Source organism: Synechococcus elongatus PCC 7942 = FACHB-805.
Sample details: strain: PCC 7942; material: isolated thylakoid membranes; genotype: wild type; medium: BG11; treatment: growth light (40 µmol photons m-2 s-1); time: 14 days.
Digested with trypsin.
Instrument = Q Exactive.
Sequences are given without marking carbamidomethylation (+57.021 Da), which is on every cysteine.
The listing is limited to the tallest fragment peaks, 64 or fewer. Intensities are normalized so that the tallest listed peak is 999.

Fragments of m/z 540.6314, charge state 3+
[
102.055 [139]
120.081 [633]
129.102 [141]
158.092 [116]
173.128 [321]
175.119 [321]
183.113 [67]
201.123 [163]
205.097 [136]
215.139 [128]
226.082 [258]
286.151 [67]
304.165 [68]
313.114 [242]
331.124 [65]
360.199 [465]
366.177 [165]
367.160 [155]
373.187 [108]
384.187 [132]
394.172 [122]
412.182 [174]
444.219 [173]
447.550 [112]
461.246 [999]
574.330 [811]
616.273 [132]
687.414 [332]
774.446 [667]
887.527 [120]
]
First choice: ENSVFGVLSLLTGQR (0.99)
Mods: none; Molecular formula: C71H118N20O23; Calculated mass: 1618.8679 Da; Intensity explained: 88%; Backbone bonds with an ion: 8 of 14; From protein: Global nitrogen regulator (ntcA, P29283); Location: 70-84; Observed mass: 1618.872 Da
What each peak is:
- y4, 461.246
- y5, 574.330
- y7, 774.446
- imm F, 120.081
- y3, 360.199
- y6, 687.414
- internal LS-CO, 173.128
- y1, 175.119
- b2-H2O, 226.082
- b3-H2O, 313.114
- b4-H2O, 412.182
- y4-NH3, 444.219
- internal LS, 201.123
- a1, 102.055
- internal FG, 205.097
- b6-H2O, 616.273
- internal LT, 215.139
- y8, 887.527
- y1-NH3, 158.092
- internal VFG, 304.165
- y2-NH3, 286.151
- internal LS-H2O, 183.113
- b3, 331.124